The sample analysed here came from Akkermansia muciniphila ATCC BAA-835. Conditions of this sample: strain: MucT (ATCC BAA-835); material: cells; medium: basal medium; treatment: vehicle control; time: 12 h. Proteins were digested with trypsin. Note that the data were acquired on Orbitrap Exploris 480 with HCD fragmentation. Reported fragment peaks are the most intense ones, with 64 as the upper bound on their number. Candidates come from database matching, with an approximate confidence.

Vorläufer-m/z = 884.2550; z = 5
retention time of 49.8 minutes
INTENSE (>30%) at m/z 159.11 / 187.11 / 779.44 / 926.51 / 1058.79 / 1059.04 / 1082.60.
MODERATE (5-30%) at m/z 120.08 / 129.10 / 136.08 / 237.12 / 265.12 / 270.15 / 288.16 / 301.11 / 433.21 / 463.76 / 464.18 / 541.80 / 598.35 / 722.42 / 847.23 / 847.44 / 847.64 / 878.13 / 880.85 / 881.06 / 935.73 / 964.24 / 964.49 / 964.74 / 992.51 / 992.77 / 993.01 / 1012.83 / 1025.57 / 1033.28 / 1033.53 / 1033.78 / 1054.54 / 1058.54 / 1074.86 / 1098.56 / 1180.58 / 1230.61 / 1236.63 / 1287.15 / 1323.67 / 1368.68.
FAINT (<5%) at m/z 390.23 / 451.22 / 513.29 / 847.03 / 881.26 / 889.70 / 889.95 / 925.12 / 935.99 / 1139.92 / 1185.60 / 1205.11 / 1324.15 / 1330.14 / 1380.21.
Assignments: 722.42 -> y(7) | 779.44 -> y(8) | 390.23 -> y(8)^2 | 926.51 -> y(9) | 463.76 -> y(9)^2 | 1025.57 -> y(10) | 513.29 -> y(10)^2 | 1082.60 -> y(11) | 541.80 -> y(11)^2 | 598.35 -> y(12)^2 | 992.51 -> y(27)^3 | 1139.92 -> y(31)^3 | 1185.60 -> y(32)^3 | 847.03 -> y(38)^5 | 187.11 -> b(2) | 288.16 -> b(3) | 451.22 -> b(4) | 1323.67 -> b(23)^2 | 1380.21 -> b(24)^2 | 1074.86 -> b(28)^3 | 129.10 -> y(1)-H2O | 1058.54 -> y(20)-NH3^2 | 270.15 -> b(3)-H2O | 433.21 -> b(4)-H2O | 159.11 -> a(2) | 880.85 -> prec-NH3^5 | 237.12 -> int. TY-CO | 265.12 -> int. TY | 301.11 -> int. GQD | 464.18 -> int. YGQD | 120.08 -> imm. F | 136.08 -> imm. Y | 847.23 -> y(38)^5 isotope | 847.44 -> y(38)^5 2nd isotope | 847.64 -> y(38)^5 3rd isotope | 881.06 -> prec-NH3^5 isotope | 881.26 -> prec-NH3^5 2nd isotope | 1059.04 -> y(20)-NH3^2 isotope
Sequences that fit: {"SVTYIDAIHDAQKDLLTEDRDVFLYGQDIGVFGGAFKATK": "90%"}
Formula: C200H306N50O63
Theoretical neutral mass: 4416.2278 Da
Matched intensity: 67%
Observed mass: 4416.239 Da
Order taken from the database: S1-V2, I5-I8, D10-K13, D14-F23, Y25-D28, G34-K40